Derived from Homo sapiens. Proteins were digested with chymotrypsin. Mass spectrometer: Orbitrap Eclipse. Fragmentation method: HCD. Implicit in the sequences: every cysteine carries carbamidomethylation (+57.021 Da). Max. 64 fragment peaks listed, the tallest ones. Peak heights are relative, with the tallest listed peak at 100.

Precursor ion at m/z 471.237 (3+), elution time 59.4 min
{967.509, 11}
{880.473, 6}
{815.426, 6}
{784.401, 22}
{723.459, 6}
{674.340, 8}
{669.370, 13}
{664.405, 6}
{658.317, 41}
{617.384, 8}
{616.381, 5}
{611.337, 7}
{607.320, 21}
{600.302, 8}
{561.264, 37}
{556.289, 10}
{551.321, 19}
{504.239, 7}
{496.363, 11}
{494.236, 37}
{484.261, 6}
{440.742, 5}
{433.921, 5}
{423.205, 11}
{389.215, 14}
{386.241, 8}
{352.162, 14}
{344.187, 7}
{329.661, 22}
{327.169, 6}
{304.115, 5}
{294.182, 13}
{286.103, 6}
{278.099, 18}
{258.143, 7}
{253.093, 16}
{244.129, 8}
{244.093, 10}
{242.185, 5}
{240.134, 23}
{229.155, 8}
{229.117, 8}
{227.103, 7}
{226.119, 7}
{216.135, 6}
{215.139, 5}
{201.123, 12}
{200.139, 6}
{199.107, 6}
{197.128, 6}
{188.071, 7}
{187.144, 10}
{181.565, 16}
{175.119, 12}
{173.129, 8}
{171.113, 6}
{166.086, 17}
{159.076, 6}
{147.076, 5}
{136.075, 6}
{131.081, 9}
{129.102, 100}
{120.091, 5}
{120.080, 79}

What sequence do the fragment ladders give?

At charge 3+, a precursor m/z of 471.237 gives a neutral mass of 1410.689 Da.

From the C-terminus, the y series, with water plus one proton (19.018) as its origin:
y1 175.119: +156.101 = R
y3 389.215: +214.096 = maybe D + V; order not shown
y4 504.239: +115.024 = D
y5 561.264: +57.025 = G
y6 658.317: +97.053 = P
Beyond the last y ion, up to the whole peptide (MH+): 753.38 = residues not identified by this step

From the N-terminus, the b series, with one proton (1.007) as its origin:
b2 253.093: +252.086 = maybe D + H; order not shown
b3 352.162: +99.069 = V
b5 494.236: +142.074 = a mass that would fit A + A
b6 607.320: +113.084 = L/I

b 607.320 plus y 658.317 differs from the neutral mass plus two protons by 147.07 = F

Reading, N- to C-terminus: <252.086>V<142.074>LFPGD<214.096>R (unresolved stretches are given as masses). L = Leu or Ile.

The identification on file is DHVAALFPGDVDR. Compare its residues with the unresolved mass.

Gap 252.086 -> DH (252.086)
Gap 142.074 -> AA (142.074)
Gap 214.096 -> VD (214.095)
Total: 1410.689 Da calculated, 1410.689 Da from the precursor.

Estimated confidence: near certain, 99%
Peak identities: y1 at 175.12, y3 at 389.22, y4 at 504.24, y5 at 561.26, y6 at 658.32, y6++ at 329.66, b2 at 253.09, b3 at 352.16, b5 at 494.24, b6 at 607.32, Imm-F at 120.08